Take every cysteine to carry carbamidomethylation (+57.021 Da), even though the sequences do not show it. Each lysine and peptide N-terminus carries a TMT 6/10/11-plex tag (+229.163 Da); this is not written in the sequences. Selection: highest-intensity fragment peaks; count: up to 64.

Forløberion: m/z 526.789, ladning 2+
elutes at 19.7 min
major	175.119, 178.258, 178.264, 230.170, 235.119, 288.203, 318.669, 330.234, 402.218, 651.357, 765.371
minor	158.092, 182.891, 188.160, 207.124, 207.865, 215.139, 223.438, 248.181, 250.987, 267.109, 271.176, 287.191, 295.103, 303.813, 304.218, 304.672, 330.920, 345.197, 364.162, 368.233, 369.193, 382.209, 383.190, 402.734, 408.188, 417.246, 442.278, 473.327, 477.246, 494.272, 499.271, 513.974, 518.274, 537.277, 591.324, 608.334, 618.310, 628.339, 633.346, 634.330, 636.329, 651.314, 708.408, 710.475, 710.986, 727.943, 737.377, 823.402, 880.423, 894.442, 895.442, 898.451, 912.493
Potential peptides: {"GDPHELR": 0.99}
Chemical formula: C42[13C]4H74N13[15N]O14
Theoretical neutral mass: 1051.5613 Da
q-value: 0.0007
Source protein: Calcium-binding mitochondrial carrier protein Aralar1 isoform X2 (Slc25a12, A0A8C2LM56)
Position in protein: 11-17
Protein's organism: Cricetulus griseus
Observed mass: 1051.563 Da
Fragment assignments:
| m/z | ion |
|---|---|
| 158.092 | y1-NH3 |
| 175.119 | y1 |
| 207.124 | internal-PH-CO |
| 230.170 | tag ion |
| 235.119 | internal-PH |
| 267.109 | internal-HE |
| 271.176 | y2-NH3 |
| 287.191 | b1 |
| 288.203 | y2 |
| 318.669 | b4 2+ |
| 364.162 | internal-PHE |
| 383.190 | b5 2+ |
| 402.218 | b2 |
| 417.246 | y3 |
| 477.246 | internal-PHEL |
| 499.271 | b3 |
| 518.274 | parent-NH3 2+ |
| 537.277 | y4-NH3 |
| 608.334 | a4 |
| 633.346 | y5-H2O |
| 634.330 | y5-NH3 |
| 636.329 | b4 |
| 651.357 | y5 |
| 737.377 | a5 |
| 765.371 | b5 |

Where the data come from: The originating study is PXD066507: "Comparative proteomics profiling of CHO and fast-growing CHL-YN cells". Species of origin: Cricetulus griseus. The peptides result from digestion with trypsin. Spectra from Orbitrap Fusion Lumos, fragmentation method HCD.